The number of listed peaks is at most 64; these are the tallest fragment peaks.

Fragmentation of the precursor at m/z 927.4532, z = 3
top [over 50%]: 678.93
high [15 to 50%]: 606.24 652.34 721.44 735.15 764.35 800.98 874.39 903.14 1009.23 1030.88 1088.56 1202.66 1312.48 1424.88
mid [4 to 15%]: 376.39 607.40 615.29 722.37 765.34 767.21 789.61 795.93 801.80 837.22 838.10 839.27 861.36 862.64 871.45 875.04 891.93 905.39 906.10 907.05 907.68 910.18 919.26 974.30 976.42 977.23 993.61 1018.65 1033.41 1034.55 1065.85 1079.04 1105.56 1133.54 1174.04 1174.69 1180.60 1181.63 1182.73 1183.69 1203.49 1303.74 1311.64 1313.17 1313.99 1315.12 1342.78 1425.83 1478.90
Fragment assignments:
764.35,y7
976.42,y9
1033.41,y10
1180.60,y11
1311.64,y12
1424.88,y13
1030.88,y16^2
1202.66,y20^2
606.24,b4
721.44,b5
678.93,b8^2
800.98,b10^2
874.39,b11^2
903.14,b12^2
1009.23,b14^2
1065.85,b15^2
1303.74,b20^2
861.36,y8-H2O
1079.04,y17-H2O^2
1174.04,y19^2 or b17^2
607.40,b4 13C
722.37,b5 13C
765.34,y7 13C
1034.55,y10 13C
1181.63,y11 13C
1425.83,y13 13C
Potential peptides:
- (+229.16)-FGGDDK(+229.16)YN(+0.98)IMFGPDIC(+57.02)GTGTR, probability 0.95
Monoisotopic mass: 2779.3351 Da
Matched intensity: 57%
From protein: Calnexin 1 (PAPYR_8154, A0ABQ8UFE8)
Location: 161-181
Measured neutral mass: 2779.338 Da
Stretches of unproven order: G2-D4, K6-N8, P13-D14, C16-T20

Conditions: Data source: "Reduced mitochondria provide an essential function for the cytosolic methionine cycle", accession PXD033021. Origin (species): Paratrimastix pyriformis. Recorded for this sample: material: cells; tmt channels: differential centrifugation subcellular fractions (LOPIT). The protease used was trypsin. Recorded with CID fragmentation (instrument: Orbitrap Fusion). MS2 resolution: low (0.5 m/z tolerance).